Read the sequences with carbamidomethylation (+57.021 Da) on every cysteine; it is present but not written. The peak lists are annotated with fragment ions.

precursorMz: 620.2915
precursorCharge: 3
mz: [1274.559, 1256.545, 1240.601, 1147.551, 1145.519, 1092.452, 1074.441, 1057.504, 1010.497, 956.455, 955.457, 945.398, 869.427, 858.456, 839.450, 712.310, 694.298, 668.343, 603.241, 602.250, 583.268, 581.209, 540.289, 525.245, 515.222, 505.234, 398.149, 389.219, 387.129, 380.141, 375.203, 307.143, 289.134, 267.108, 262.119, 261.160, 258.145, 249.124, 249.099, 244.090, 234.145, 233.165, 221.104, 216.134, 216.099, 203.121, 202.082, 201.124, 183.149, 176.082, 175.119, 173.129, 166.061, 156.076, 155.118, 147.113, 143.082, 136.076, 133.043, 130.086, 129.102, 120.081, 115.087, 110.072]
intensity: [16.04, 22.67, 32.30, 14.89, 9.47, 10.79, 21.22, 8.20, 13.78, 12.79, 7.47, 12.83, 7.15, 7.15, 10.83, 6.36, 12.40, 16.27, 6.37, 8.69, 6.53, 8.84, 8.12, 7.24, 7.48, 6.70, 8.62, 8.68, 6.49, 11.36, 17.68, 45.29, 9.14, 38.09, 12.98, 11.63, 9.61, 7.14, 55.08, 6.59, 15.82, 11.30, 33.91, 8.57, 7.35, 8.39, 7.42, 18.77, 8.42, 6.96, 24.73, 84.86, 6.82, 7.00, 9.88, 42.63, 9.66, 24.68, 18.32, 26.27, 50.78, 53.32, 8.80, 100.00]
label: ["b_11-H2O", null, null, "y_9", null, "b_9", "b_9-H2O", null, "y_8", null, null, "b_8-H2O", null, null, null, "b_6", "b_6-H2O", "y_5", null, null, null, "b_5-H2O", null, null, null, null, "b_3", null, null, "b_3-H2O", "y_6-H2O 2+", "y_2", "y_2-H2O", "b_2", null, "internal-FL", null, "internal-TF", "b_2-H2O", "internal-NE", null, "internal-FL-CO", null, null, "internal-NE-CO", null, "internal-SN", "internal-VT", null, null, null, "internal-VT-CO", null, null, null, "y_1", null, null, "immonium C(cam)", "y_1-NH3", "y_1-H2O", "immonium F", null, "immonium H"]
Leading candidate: EHMSNIHNEVTFLCK
Posterior probability: 99%
Also possible: none
Error: +1.3 ppm
Bonds covered: 8 of 14

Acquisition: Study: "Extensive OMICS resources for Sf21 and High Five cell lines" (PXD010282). Species listed for the study: Spodoptera frugiperda and Trichoplusia ni. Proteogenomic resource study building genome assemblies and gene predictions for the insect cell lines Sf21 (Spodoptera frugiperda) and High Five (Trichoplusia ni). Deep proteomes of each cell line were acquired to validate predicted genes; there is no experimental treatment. Conditions of this sample: strain: Sf21; material: cells; extract: tryptic peptides, high pH reversed-phase prefractionated; method: MaxQuant Andromeda peak list, HCD FTMS. Protease: trypsin. These are deconvoluted peaks, so an ion of higher charge, the precursor included, can appear at its 1+ m/z.